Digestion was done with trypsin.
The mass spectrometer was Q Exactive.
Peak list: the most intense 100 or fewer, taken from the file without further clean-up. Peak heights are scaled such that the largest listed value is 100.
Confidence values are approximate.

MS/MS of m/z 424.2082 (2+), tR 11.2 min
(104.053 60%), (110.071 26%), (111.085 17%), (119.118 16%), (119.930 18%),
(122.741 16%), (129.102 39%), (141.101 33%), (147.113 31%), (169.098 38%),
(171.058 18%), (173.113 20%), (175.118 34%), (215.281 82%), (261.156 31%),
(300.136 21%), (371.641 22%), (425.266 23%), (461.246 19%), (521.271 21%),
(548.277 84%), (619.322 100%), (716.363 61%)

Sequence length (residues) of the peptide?
A total of 9 residues.

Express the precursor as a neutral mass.
The m/z less the proton mass (1.00728), all multiplied by 2, is 846.402 Da.

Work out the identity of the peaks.
175.118,y1 +R
461.246,y5
548.277,y6 +S
619.322,y7 +A
716.363,y8 +P
300.136,b3 +MPA
141.101,int(PA-CO)
169.098,int(PA)
104.053,imm M

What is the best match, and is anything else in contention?
1. MPASSAAGR (very high)

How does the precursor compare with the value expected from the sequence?
Compared with the calculated m/z (424.2082), the error amounts to +0.1 ppm.